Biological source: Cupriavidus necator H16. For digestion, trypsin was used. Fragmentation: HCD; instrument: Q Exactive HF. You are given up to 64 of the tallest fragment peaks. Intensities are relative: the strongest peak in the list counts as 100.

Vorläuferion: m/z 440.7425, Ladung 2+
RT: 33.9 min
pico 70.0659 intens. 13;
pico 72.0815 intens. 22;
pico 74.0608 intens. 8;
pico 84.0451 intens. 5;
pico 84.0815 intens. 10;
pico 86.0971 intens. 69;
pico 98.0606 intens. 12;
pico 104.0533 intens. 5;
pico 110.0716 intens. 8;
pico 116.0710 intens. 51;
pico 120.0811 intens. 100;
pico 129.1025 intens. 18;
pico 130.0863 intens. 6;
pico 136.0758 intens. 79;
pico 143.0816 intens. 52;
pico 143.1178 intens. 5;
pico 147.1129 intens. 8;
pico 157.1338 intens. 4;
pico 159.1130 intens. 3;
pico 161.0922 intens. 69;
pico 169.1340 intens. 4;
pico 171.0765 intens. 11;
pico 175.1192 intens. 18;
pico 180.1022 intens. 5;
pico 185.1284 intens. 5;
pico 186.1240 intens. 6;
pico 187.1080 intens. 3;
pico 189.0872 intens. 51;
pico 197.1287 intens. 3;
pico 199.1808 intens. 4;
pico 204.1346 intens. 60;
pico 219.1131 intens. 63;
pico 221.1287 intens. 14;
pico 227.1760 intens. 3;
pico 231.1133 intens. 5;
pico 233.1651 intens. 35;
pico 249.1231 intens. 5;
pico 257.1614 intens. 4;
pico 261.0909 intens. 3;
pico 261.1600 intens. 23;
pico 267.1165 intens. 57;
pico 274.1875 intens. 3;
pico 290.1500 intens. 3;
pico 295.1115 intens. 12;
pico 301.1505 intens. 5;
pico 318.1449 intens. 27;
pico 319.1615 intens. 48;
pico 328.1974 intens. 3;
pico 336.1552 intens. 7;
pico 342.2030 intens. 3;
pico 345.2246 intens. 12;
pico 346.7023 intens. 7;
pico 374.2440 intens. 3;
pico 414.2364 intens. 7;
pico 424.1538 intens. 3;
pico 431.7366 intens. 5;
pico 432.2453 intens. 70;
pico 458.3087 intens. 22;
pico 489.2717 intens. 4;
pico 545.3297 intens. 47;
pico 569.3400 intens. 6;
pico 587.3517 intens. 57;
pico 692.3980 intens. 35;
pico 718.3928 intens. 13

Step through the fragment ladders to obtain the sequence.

The neutral mass of the precursor (m/z 440.7425, 2+) is 879.470 Da.

From a start of water plus a proton (19.018), the y ions read from the C-terminal end:
y1 147.1129: +128.0951 = K
y2 204.1346: +57.0217 = G
y3 319.1615: +115.0269 = D
y4 432.2453: +113.0838 = L/I
y5 545.3297: +113.0844 = L/I
y6 692.3980: +147.0683 = F
Delta mass, final y ion to intact peptide (MH+): 188.08 = a gap that could be G + M, or S + T

The b ions, taken from the N-terminus, build up from a proton (1.007):
b2 189.0872: +188.0799 = a gap that could be G + M, or S + T
b3 336.1552: +147.0680 = F

Partial sequence: [188.0799]FLLDGK. L is written for L/I.

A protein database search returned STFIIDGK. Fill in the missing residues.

Gap 188.0799 -> ST (188.080)
Whole peptide: calculated 879.470 Da, measured 879.470.

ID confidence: 0.99
Ion assignments: [(74.0608, "imm. T"), (84.0815, "imm. K-17"), (86.0971, "imm. L/I"), (120.0811, "imm. F"), (129.1025, "y1-18"), (130.0863, "y1-17"), (147.1129, "y1"), (161.0922, "a2"), (171.0765, "b2-18"), (186.1240, "y2-18"), (187.1080, "y2-17"), (189.0872, "b2"), (199.1808, "internal II-28"), (204.1346, "y2"), (221.1287, "internal TF-28"), (227.1760, "internal II"), (231.1133, "internal TF-18"), (233.1651, "internal FI-28"), (249.1231, "internal TF"), (261.1600, "internal FI"), (301.1505, "y3-18"), (318.1449, "b3-18"), (319.1615, "y3"), (336.1552, "b3"), (342.2030, "internal IID"), (346.7023, "y6^2+"), (374.2440, "internal FII"), (414.2364, "y4-18"), (431.7366, "precursor-18^2+"), (432.2453, "y4"), (489.2717, "internal FIID"), (545.3297, "y5"), (692.3980, "y6")]
Another precursor seems to contribute: YMELAVR (2+), giving y1 175.1192, y2 274.1875, b2 295.1115, y3 345.2246, b3 424.1538, y4 458.3087, y5 587.3517, y6 718.3928